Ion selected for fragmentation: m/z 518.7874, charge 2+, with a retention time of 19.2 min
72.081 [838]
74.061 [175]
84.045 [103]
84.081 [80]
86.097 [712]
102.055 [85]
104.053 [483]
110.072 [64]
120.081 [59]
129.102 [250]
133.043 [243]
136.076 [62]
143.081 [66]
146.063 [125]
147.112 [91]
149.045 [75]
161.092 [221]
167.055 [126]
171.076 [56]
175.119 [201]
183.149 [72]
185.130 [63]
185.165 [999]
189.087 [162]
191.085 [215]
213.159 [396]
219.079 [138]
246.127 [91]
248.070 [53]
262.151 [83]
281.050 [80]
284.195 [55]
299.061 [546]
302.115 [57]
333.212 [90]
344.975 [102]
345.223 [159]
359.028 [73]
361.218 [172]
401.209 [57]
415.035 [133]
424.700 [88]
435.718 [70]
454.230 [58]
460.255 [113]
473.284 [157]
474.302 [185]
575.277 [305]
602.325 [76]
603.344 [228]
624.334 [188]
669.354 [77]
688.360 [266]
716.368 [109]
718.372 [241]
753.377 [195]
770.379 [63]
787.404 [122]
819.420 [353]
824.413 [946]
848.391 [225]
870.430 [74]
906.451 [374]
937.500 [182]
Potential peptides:
* VLAEYQSVK, 99%
Modifications: none
Molecular formula: C47H77N11O15
Theoretical neutral mass: 1035.5601 Da
Mass error: +0.2 ppm
Explained intensity: 42%
Cleavages seen: 6 of 8
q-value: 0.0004
Species: Nezara viridula
Fragment matches: y1 +K 147.112; y3 +SV 333.212; y5 +YQ 624.334; y6 +E 753.377; y7 +A 824.413; y8 +L 937.500; b2 +VL 213.159; b3 +A 284.195; y1-H2O 129.102; a2 185.165; Imm-V 72.081; Imm-E-H2O 84.045; Imm-K-NH3 84.081; Imm-L/I 86.097; Imm-E 102.055; Imm-Y 136.076
Probable second peptide in the scan: MSTDEIVSR/2 at m/z 519.25, with y1 175.119; b2 219.079; y2 262.151; y3 361.218; y4 474.302; y5 603.344; y6 718.372; y7 819.420; y8 906.451

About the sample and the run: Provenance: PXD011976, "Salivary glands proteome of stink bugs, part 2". Material from Nezara viridula was analysed. Experimental condition: material: salivary glands; sex and stage: mature female; extract: soluble protein extract, trypsin digest. The peptides come from proteins digested with trypsin. Instrument for these spectra: Q Exactive Plus.